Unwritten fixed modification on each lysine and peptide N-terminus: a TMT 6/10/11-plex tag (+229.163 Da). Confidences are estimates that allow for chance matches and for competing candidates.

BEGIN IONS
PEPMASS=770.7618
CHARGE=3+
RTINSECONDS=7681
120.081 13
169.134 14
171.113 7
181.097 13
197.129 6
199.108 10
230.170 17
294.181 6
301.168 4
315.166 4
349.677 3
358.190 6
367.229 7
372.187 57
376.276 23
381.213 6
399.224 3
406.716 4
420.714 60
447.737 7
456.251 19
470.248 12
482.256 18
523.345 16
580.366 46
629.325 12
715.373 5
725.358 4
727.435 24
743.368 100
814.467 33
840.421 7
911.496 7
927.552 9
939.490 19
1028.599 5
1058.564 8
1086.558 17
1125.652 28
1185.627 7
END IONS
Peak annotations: 376.276: y1, 523.345: y2, 580.366: y3, 727.435: y4, 814.467: y5, 927.552: y6, 1028.599: y7, 1125.652: y8, 367.229: b1, 482.256: b2, 629.325: b3, 315.166: b3(2+), 743.368: b4, 372.187: b4(2+), 840.421: b5, 420.714: b5(2+), 939.490: b6, 470.248: b6(2+), 1086.558: b7, 1185.627: b8, 399.224: y5-NH3(2+), 725.358: b4-H2O, 715.373: a4, 911.496: a6, 1058.564: a7, 169.134: PV-CO internal, 171.113: PT-CO internal, 181.097: PT-H2O internal, 197.129: PV internal, 199.108: PT internal, 120.081: immonium F, 230.170: cleaved tag
Putative peptide: HDFNPVFVPTLSFGFK, 99%
PTMs: only the fixed ones
Formula: C107[13C]8H166N22[15N]2O26
Matched intensity: 92%
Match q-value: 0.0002
Observed mass: 2309.264 Da
Stretches of unproven order: none

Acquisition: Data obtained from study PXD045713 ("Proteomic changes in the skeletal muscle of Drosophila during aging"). Organism of origin: Drosophila melanogaster. Experimental condition: run type: fraction series; strain: w1118; material: thorax (skeletal muscle), male; mixed conditions: age 1 week and 8 weeks; fraction: 14. The sample was digested using trypsin. Mass spectrometer Orbitrap Fusion, fragmentation HCD.